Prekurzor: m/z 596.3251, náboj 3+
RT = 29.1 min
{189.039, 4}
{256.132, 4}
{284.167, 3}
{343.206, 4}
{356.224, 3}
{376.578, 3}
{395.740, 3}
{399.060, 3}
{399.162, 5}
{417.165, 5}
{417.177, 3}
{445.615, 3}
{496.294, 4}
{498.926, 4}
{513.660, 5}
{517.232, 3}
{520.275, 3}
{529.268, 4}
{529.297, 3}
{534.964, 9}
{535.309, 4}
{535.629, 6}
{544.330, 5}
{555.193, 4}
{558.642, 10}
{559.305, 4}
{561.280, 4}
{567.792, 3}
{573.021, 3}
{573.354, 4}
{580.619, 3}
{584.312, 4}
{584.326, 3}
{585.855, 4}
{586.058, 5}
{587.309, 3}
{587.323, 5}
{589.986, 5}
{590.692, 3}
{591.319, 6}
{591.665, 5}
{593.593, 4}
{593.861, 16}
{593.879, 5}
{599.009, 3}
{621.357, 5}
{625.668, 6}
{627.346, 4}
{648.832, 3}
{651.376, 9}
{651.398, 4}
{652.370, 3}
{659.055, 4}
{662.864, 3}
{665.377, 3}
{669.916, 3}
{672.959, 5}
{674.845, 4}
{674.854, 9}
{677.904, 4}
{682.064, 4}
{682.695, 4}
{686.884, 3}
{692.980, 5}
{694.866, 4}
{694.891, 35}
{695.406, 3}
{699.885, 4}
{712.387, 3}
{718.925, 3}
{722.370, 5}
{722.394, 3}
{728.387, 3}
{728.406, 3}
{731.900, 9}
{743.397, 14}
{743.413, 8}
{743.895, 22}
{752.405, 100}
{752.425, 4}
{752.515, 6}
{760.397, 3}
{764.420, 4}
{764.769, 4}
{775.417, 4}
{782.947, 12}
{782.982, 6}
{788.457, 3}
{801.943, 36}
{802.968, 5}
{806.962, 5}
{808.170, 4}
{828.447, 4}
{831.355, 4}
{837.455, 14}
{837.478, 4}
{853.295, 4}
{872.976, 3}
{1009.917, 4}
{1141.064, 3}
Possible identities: {"(ac)-AAVDSDVVSLPRGRFR": "near certain, 99%"}
Elemental formula: C77H127N25O24 | Precursor mass error: +2.7 ppm | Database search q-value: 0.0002 | From protein: Speckle targeted PIP5K1A-regulated poly(A) polymerase (Tut1, Q8R3F9) | Taxon: Mus musculus | Residues the ladder does not order: V8-L10, P11-R12, G13-R16
Annotated peaks: 417.165 internal-VDSD; 534.964 y14 3+; 535.309 y4; 544.330 y9 2+; 558.642 y15 3+; 593.861 y10 2+; 651.376 y11 2+; 694.891 y12 2+; 743.397 y13-H2O 2+; 743.895 y13-NH3 2+; 752.405 y13 2+; 788.457 y6; 801.943 y14 2+; 828.447 y15-H2O 2+; 837.455 y15 2+

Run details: Sample species: Mus musculus. Sample conditions: material: liver; extract: endogenous peptide extract. The analysis was done without digesting the sample with a protease. The mass spectrometer used for acquisition was timsTOF HT.